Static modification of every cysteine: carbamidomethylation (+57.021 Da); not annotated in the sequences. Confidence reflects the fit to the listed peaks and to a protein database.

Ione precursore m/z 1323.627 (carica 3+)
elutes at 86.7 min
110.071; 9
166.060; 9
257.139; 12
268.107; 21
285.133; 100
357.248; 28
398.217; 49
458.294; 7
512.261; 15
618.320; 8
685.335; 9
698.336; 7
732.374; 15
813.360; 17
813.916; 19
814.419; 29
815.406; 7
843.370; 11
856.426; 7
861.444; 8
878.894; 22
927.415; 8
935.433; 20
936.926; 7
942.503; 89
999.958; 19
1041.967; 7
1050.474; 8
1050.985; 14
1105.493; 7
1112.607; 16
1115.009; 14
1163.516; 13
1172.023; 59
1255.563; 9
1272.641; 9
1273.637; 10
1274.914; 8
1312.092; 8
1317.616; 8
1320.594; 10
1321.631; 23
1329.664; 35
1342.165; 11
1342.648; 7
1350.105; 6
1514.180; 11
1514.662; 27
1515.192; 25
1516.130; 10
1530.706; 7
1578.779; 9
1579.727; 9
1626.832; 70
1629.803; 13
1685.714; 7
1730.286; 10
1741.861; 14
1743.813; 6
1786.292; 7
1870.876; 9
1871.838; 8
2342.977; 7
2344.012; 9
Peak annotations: 110.071 [immonium H] | 257.139 [a2+] | 285.133 [b2+] | 357.248 [y3+] | 398.217 [b3+] | 458.294 [y4+] | 512.261 [b4+] | 618.320 [y5+] | 698.336 [b5+] | 732.374 [y6+] | 813.360 [b6+] | 813.916 [y15++] | 814.419 [y15++ iso1] | 843.370 [b13++] | 878.894 [b14++] | 927.415 [b7+] | 935.433 [b15++] | 942.503 [y8+] | 999.958 [b16++] | 1041.967 [b17-NH3++] | 1050.474 [b17++] | 1105.493 [b18-H2O++] | 1112.607 [y10+] | 1163.516 [b19-NH3++] | 1172.023 [b19++] | 1255.563 [b21-NH3++] | 1272.641 [y11+] | 1273.637 [y11+ iso1] | 1312.092 [b22-NH3++] | 1317.616 [prec-H2O+++] | 1320.594 [b22++] | 1329.664 [y12+] | 1514.180 [b26++] | 1578.779 [y28++] | 1626.832 [y15+] | 1741.861 [y16+]
ID: FHINWDNNMDRLEAIETQDPSLGCGLPLNCTPIK (99%)
Calculated monoisotopic mass: 3967.8655 Da | Explained intensity: 72% | Protein: Histone chaperone ASF1B (ASF1B, Q9NVP2) | Residues the ladder does not order: F1-H2, N8-E13, P20-L22, G25-L26, P27-L28, P32-K34

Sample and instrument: In terms of species, the sample is from Homo sapiens. Sample details: extract: whole proteome; method: triplex SILAC (light/medium/heavy), basic reversed-phase fractionation, Q Exactive; silac mix: light lenalidomide 1 uM, medium lenalidomide 10 uM, heavy DMSO; fraction: 15. Proteins were digested with trypsin. Fragmentation was carried out by HCD.